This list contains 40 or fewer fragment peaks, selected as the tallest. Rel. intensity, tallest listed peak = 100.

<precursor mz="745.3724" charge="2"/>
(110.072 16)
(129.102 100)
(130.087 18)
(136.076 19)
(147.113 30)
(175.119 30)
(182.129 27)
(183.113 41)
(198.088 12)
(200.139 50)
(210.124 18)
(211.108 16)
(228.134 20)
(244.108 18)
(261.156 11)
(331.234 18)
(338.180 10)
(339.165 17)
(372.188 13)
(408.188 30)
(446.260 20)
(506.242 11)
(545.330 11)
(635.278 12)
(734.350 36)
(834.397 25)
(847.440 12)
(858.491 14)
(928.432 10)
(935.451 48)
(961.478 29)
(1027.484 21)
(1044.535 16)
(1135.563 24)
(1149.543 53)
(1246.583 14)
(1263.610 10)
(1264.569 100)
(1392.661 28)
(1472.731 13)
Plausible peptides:
1) SWTAADAAAQITQR	0.60
Neutral mass: 1488.730 Da
Assignments:
* 175.119 = y1
* 858.491 = y8
* 1044.535 = y10
Likely interfering peptide: QVQSLTC(+57.02)EVDALK [z=2] - y1 147.113, b2 228.134, y3 331.234, y4 446.260, y5 545.330, y7 834.397, y8 935.451, y10 1135.563

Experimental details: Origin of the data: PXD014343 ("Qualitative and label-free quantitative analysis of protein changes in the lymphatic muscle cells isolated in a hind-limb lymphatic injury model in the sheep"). Material from Ovis aries was analysed. Sample details: material: primary lymphatic muscle cells (cultured); medium: DMEM high glucose with 10% fetal bovine serum; pooling: cells pooled from three sheep by leg of origin. Protease used: trypsin. The measurements were made on Q Exactive.